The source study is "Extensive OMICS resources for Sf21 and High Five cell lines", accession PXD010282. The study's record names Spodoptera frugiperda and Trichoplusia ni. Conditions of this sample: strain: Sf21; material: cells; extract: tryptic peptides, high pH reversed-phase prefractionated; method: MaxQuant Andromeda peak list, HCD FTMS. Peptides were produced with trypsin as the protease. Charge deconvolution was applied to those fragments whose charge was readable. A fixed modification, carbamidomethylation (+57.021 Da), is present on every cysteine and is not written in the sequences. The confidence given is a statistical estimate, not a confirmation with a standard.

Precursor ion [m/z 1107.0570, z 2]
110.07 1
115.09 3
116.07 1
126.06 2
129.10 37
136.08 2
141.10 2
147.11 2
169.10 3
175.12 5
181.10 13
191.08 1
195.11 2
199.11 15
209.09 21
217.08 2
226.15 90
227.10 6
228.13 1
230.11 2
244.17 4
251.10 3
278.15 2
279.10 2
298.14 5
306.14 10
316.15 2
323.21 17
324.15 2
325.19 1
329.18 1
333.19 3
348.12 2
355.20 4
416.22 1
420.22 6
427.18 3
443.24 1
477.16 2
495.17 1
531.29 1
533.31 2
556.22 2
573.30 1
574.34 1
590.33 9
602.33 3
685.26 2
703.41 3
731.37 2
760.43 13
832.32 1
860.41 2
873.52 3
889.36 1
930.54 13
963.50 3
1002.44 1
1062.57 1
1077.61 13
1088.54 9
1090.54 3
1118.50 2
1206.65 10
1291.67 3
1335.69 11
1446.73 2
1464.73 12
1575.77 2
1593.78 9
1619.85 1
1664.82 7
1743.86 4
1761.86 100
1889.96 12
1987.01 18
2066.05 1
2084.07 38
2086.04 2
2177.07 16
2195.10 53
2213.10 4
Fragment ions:
175.12  y1+
333.19  y3+
420.22  y4+
533.31  y5+
590.33  y6+
703.41  y7+
760.43  y8+
873.52  y9+
930.54  y10+
1077.61  y11+
1206.65  y12+
1335.69  y13+
1464.73  y14+
1593.78  y15+
1664.82  y16+
1761.86  y17+
1889.96  y18+
1987.01  y19+
2084.07  y20+
227.10  b2+
324.15  b3+
573.30  y6-NH3+
1446.73  y14-H2O+
1575.77  y15-H2O+
1743.86  y17-H2O+
2066.05  y20-H2O+
209.09  b2-H2O+
306.14  b3-H2O+
531.29  b5-H2O+
602.33  b6-H2O+
731.37  b7-H2O+
860.41  b8-H2O+
1118.50  b10-H2O+
199.11  a2+
2213.10  prec+
141.10  internal PA-CO
169.10  internal PA
195.11  internal PP
226.15  internal PK
228.13  internal GLG
298.14  internal PAE
323.21  internal PPK
427.18  internal PAEE
556.22  internal PAEEE
Matches:
1. EPPKPAEEEEFGLGLGLSGTR (99%)
Mods: none; Elemental formula: C97H153N25O34; Error: -0.8 ppm; Intensity explained: 72%; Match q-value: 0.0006; Precursor neutral mass: 2212.099 Da